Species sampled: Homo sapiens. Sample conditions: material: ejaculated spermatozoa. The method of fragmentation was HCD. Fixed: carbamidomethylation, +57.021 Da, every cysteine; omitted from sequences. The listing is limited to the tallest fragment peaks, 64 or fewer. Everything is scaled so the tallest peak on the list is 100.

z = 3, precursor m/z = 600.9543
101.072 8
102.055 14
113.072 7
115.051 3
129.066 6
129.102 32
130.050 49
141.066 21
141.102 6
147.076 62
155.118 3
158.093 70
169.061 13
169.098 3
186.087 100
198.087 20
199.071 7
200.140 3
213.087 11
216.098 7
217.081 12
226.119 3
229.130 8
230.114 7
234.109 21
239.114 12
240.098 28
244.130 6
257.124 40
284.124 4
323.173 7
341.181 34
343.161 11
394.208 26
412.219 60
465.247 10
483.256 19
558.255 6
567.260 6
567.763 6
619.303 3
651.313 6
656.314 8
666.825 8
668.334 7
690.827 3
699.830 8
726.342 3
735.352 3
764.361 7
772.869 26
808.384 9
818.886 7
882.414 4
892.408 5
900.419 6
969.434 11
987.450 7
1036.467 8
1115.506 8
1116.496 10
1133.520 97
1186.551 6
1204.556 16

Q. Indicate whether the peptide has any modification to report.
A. No, there is none to report.

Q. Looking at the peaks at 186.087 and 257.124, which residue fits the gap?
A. The residue mass of alanine (A) is 71.037, which matches the gap of 71.037.

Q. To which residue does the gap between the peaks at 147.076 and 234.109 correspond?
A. Between the peaks lies a gap of 87.033, matching serine (S), for which the residue mass is 87.032.

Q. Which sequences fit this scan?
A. NAAPDKAPGSGDRVSGSSQ
Match confidence: confident

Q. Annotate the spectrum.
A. 147.076 [y1 +Q], 234.109 [y2 +S], 892.408 [y9], 1036.467 [y11 +GS], 1133.520 [y12 +P], 567.260 [y12 2+], 1204.556 [y13 +A], 666.825 [y14 2+ +K], 772.869 [y16 2+ +PD], 808.384 [y17 2+ +A], 186.087 [b2 +NA], 257.124 [b3 +A], 668.334 [b7], 619.303 [b13 2+], 129.066 [y1-H2O], 130.050 [y1-NH3], 216.098 [y2-H2O], 217.081 [y2-NH3], 1115.506 [y12-H2O], 1116.496 [y12-NH3], 558.255 [y12-H2O 2+], 1186.551 [y13-H2O], 764.361 [y16-NH3 2+], 169.061 [b2-NH3], 239.114 [b3-H2O], 240.098 [b3-NH3], 651.313 [b7-NH3], 818.886 [b18-H2O 2+], 158.093 [a2], 229.130 [a3], 141.102 [internal AP-CO], 169.098 [internal AP], 200.140 [internal KA], 213.087 [internal PD], 226.119 [internal APG], 244.130 [internal DK], 284.124 [internal APD], 341.181 [internal PDK], 412.219 [internal APDK], 101.072 [imm Q], 567.763 [y12 2+ isotope]